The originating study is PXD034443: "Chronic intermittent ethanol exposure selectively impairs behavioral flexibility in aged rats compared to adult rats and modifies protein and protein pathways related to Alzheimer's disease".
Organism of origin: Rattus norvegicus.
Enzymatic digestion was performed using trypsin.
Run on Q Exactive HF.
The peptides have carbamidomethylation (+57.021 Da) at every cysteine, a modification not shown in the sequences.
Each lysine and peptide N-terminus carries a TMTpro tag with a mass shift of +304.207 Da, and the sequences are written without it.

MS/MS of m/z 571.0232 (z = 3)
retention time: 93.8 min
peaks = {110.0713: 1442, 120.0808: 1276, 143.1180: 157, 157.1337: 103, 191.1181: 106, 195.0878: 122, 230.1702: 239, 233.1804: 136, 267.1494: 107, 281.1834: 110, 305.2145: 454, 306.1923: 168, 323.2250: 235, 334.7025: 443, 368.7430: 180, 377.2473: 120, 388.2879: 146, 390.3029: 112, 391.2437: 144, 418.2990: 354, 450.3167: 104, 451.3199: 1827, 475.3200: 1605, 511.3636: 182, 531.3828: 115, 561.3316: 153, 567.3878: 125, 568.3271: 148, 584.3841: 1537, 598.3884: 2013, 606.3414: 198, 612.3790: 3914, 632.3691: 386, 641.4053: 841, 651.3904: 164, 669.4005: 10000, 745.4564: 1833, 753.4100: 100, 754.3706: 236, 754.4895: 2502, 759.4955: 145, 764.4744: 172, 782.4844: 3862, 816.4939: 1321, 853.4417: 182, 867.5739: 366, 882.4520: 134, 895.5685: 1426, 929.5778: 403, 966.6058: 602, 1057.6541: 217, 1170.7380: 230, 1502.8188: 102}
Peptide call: LGHGLLAFFK (confidence 99%)
Elemental formula: C71[13C]14H133N15[15N]4O17
Matched intensity: 88%
Cleavages seen: 9 of 9
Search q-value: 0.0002
Protein: Calpain-5 (Capn5, Q8R4C0)
Organism: Rattus norvegicus
Measured neutral mass: 1710.048 Da
Order not shown by the fragments: none
Fragment ions:
110.0713: Imm-H
120.0808: Imm-F
195.0878: GH internal
305.2145: whole tag
390.3029: a1
418.2990: b1
451.3199: y1
475.3200: b2
584.3841: a3
598.3884: y2
612.3790: b3
641.4053: a4
651.3904: b4-H2O
669.4005: b4
745.4564: y3
754.4895: a5
764.4744: b5-H2O
782.4844: b5
816.4939: y4
867.5739: a6
895.5685: b6
929.5778: y5
966.6058: b7